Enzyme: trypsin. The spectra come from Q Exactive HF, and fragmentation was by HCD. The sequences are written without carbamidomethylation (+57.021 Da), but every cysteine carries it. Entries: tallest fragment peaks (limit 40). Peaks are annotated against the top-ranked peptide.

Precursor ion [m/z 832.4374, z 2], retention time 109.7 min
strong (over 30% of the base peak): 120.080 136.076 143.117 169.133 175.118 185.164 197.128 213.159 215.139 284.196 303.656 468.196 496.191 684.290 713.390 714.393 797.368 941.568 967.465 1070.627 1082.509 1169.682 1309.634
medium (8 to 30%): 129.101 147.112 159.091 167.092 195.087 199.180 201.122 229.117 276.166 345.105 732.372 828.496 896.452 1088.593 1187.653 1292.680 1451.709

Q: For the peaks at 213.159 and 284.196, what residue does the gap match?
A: The separation is 71.037, consistent with alanine (A) at residue mass 71.037.

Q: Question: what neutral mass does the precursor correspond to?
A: A neutral mass of 1662.860 Da follows from (m/z − 1.00728) × 2.

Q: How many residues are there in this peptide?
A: 15 residues.

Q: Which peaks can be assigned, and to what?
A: 175.118 -> y1 | 684.290 -> y4 | 797.368 -> y5 | 896.452 -> y6 | 967.465 -> y7 | 1082.509 -> y8 | 1309.634 -> y11 | 1451.709 -> y13 | 213.159 -> b2 | 284.196 -> b3 | 185.164 -> a2 | 136.076 -> imm Y | 159.091 -> imm W

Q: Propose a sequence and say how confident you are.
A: LVAAGGLDAVLYWCR, very likely

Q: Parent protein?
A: NAD(+) hydrolase SARM1 (SARM1, Q6SZW1, Homo sapiens), residues 202 to 216.

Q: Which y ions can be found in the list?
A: y1, y4, y5, y6, y7, y8, y11 and y13.